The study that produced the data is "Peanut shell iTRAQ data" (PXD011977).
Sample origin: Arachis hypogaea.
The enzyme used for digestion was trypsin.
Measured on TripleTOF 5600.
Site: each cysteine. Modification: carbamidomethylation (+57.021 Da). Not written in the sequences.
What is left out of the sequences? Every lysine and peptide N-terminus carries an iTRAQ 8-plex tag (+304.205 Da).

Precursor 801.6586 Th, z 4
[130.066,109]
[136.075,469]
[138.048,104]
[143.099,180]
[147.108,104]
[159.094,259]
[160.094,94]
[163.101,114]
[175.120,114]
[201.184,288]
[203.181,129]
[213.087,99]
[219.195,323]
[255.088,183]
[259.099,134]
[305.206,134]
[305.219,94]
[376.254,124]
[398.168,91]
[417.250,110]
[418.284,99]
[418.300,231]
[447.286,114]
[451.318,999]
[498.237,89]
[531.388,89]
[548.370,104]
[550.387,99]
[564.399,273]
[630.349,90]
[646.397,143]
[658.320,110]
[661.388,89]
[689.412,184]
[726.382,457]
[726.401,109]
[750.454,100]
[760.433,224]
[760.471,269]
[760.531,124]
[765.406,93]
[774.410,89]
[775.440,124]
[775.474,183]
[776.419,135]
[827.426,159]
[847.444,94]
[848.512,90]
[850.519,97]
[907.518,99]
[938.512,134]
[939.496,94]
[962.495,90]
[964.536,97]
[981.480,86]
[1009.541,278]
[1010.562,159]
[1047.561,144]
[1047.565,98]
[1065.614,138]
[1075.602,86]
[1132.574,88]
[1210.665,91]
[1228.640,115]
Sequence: LIDEYAPGFSTSVIGYDMLTPPDLER, 0.90 or AALEAFGTYVESMTGDTSDNQFLK, 0.05
Mods: only the fixed ones
Calculated mass: 3202.6051 Da
Precursor error: +0.1 ppm
Stretches of unproven order: P7-L19, P21-D23, L24-E25
Identified fragments for the leading candidate:
[130.066,109] [?]
[136.075,469] [imm. Y]
[138.048,104] [?]
[143.099,180] [?]
[147.108,104] [?]
[159.094,259] [?]
[160.094,94] [?]
[163.101,114] [?]
[175.120,114] [y(1)+]
[201.184,288] [?]
[203.181,129] [?]
[213.087,99] [?]
[219.195,323] [?]
[255.088,183] [?]
[259.099,134] [?]
[305.206,134] [?]
[305.219,94] [?]
[376.254,124] [?]
[398.168,91] [?]
[417.250,110] [y(3)+]
[418.284,99] [?]
[418.300,231] [b(1)+]
[447.286,114] [?]
[451.318,999] [?]
[498.237,89] [?]
[531.388,89] [b(2)+]
[548.370,104] [?]
[550.387,99] [?]
[564.399,273] [?]
[630.349,90] [?]
[646.397,143] [b(3)+]
[658.320,110] [?]
[661.388,89] [?]
[689.412,184] [?]
[726.382,457] [y(6)+]
[726.401,109] [?]
[750.454,100] [?]
[760.433,224] [?]
[760.471,269] [?]
[760.531,124] [?]
[765.406,93] [?]
[774.410,89] [?]
[775.440,124] [b(4)+]
[775.474,183] [?]
[776.419,135] [?]
[827.426,159] [y(7)+]
[847.444,94] [?]
[848.512,90] [?]
[850.519,97] [?]
[907.518,99] [?]
[938.512,134] [b(5)+]
[939.496,94] [?]
[962.495,90] [?]
[964.536,97] [?]
[981.480,86] [?]
[1009.541,278] [b(6)+]
[1010.562,159] [?]
[1047.561,144] [?]
[1047.565,98] [?]
[1065.614,138] [?]
[1075.602,86] [?]
[1132.574,88] [?]
[1210.665,91] [?]
[1228.640,115] [?]